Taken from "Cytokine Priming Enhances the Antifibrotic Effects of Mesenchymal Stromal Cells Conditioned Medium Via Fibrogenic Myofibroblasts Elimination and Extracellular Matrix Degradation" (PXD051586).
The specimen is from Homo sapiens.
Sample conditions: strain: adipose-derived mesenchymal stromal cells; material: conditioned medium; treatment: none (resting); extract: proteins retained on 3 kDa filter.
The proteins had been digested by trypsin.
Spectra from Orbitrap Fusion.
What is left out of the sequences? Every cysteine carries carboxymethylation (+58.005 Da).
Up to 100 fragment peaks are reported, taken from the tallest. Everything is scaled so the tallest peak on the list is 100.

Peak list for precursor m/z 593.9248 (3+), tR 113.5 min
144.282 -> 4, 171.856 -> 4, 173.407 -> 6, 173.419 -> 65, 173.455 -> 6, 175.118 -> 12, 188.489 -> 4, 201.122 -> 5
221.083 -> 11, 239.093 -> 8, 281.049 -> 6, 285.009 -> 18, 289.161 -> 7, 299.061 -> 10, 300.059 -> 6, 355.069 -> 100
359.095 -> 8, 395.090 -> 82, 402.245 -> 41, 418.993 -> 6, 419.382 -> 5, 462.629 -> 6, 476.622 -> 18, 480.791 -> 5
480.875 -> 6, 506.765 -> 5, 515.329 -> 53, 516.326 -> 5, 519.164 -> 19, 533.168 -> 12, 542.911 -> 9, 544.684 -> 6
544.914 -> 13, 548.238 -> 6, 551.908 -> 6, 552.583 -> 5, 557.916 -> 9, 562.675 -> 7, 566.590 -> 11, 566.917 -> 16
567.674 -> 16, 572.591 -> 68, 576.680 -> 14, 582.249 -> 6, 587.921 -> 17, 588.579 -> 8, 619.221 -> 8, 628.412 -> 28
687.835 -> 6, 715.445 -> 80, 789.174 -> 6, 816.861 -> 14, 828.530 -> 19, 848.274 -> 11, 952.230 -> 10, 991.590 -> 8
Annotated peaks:
mz,ion
175.12,y1 +R
289.16,y2 +N
402.25,y3 +L
515.33,y4 +I
628.41,y5 +L
715.45,y6 +S
828.53,y7 +L
991.59,y8 +Y
687.84,y11²⁺ +TE(ca)D
816.86,y13²⁺ +PC
544.91,y13³⁺
789.17,b6
952.23,b7 +Y
572.59,precursor-CH4SO³⁺
587.92,precursor-H2O³⁺
Interpretation: M(ox)PCTEDYLSLILNR plus a calcium ion in place of two protons (+37.947 Da), site not determined
P(correct): 85%
Organism: Bos taurus